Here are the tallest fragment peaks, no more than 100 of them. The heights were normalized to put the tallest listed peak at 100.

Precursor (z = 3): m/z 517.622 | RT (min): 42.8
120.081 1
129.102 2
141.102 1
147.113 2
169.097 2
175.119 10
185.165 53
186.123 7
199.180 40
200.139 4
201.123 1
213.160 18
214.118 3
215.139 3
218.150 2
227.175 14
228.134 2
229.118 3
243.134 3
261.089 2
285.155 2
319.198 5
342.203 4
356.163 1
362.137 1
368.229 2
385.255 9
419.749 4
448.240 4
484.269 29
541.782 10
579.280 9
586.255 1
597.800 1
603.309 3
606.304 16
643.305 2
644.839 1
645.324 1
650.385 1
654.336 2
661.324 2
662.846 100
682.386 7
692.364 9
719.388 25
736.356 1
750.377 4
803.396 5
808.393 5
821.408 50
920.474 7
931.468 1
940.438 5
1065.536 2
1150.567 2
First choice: IILEDERPAEPLR, probability 99%
Modified residues: none; Elemental formula: C68H115N19O22; Monoisotopic mass: 1549.8464 Da; Bond coverage: 9 of 12; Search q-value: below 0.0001; From protein: DNA gyrase subunit B (gyrB, A1AZ36); Protein's organism: Paracoccus denitrificans; Residues the ladder does not order: P8-E10, P11-L12
Peak annotations:
y_1 175.119
y_3 385.255
y_6 682.386
y_7(2+) 419.749
y_8(2+) 484.269
y_9(2+) 541.782
y_10(2+) 606.304
y_11(2+) 662.846
y_12(2+) 719.388
b_2 227.175
y_3-17 368.229
y_9-17 1065.536
y_11-17(2+) 654.336
a_2 199.180
int(PA-28) 141.102
int(PA) 169.097
int(LE-28) 215.139
int(LE) 243.134
Probably mixed in: LVELMETAK (2+, m/z 517.28): y_1 147.113, b_2 213.160, y_2 218.150, y_3 319.198, b_3 342.203, y_4 448.240, y_5 579.280, y_6 692.364, y_7 821.408, y_8 920.474

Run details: The sample was taken from Paracoccus denitrificans SD1. Sample details: material: cells. Proteolytic enzyme: trypsin. Acquired on Orbitrap Exploris 480 with HCD.